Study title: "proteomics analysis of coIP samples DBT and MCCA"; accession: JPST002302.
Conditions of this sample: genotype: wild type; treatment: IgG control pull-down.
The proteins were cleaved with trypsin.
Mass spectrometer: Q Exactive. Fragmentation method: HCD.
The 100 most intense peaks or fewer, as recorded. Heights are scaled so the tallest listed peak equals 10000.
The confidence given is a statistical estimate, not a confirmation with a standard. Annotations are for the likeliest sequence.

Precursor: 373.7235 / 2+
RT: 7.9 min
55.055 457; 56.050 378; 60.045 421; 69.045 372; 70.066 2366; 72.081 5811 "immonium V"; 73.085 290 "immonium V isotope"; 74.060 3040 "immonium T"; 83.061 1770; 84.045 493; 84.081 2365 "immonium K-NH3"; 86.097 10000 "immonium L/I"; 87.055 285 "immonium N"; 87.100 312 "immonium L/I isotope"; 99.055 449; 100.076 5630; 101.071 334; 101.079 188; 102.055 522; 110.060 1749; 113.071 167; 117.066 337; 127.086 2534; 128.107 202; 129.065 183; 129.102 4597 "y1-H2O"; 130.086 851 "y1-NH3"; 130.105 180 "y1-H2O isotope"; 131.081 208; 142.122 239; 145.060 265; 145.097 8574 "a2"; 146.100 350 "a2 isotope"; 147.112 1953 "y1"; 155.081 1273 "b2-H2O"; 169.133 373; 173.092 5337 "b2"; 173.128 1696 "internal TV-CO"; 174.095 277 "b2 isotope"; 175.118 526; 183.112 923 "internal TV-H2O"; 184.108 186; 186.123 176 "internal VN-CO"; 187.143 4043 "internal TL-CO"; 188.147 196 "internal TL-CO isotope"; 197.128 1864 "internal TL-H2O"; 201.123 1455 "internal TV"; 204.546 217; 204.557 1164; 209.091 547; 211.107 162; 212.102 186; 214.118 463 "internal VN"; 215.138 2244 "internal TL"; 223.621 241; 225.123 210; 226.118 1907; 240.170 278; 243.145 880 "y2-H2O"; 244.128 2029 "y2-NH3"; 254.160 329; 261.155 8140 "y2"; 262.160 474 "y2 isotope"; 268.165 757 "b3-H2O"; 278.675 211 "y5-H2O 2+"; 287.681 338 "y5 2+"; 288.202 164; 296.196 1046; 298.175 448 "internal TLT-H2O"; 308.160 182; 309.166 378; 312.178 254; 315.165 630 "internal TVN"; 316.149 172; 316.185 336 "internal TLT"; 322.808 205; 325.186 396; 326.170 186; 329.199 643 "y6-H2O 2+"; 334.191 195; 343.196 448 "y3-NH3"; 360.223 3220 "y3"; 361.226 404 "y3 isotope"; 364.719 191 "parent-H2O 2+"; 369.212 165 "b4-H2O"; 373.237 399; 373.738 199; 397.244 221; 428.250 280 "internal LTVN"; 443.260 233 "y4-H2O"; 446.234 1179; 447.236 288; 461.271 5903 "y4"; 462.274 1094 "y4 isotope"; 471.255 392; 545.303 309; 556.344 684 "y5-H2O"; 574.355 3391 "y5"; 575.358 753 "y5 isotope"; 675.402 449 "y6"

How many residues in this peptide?
Its length is 7 residues.

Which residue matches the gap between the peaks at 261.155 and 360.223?
The match is valine (V): gap 99.068, residue mass 99.068.

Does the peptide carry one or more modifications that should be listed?
No modifications to list.

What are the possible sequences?
ATLTVNK [99%]

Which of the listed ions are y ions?
y1, y2, y3, y4, y5 and y6.

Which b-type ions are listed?
b2.

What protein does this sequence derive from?
Immunoglobulin heavy variable 1-22 (Ighv1-22, A0A075B5U7), residues 87 to 93; number of other genes with the same peptide: 3.

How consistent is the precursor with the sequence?
The calculated m/z equals 373.7240; accordingly, the error equals -1.3 ppm.